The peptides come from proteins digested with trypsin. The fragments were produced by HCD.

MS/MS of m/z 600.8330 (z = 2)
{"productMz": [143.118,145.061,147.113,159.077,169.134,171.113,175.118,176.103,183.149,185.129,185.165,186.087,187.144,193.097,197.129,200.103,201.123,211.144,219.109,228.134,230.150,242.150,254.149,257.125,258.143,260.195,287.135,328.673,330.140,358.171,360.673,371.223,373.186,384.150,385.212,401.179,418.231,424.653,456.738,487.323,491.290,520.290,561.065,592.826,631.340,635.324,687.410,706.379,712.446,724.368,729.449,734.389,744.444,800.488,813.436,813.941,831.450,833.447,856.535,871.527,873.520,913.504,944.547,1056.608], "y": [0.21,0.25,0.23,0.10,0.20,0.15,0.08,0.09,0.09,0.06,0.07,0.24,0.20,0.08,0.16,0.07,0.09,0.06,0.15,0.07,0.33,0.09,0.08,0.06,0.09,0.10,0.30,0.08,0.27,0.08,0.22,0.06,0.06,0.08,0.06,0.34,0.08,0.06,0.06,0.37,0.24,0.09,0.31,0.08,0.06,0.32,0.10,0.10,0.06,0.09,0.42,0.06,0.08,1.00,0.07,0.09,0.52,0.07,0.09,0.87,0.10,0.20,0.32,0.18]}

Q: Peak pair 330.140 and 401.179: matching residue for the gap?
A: The gap comes to 71.039. The residue that fits is alanine (A), residue mass 71.037.

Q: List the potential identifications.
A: (+43.01)-TGQAAELGGLLK
Posterior probability: 99%

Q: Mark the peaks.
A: int(LG-CO) at 143.118, b1 at 145.061, y1 at 147.113, int(LG) at 171.113, int(GQ) at 186.087, int(QA) at 200.103, int(LGG) at 228.134, int(GQA) at 257.125, y2 at 260.195, b3 at 330.140, a4 at 373.186, b4-NH3 at 384.150, b4 at 401.179, y5 at 487.323, y10-H2O²⁺ at 491.290, y11-NH3²⁺ at 520.290, y7 at 729.449, y8 at 800.488, y9 at 871.527, y11 at 1056.608

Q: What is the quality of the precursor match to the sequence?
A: Error in ppm: +0.4 (calculated m/z 600.8328).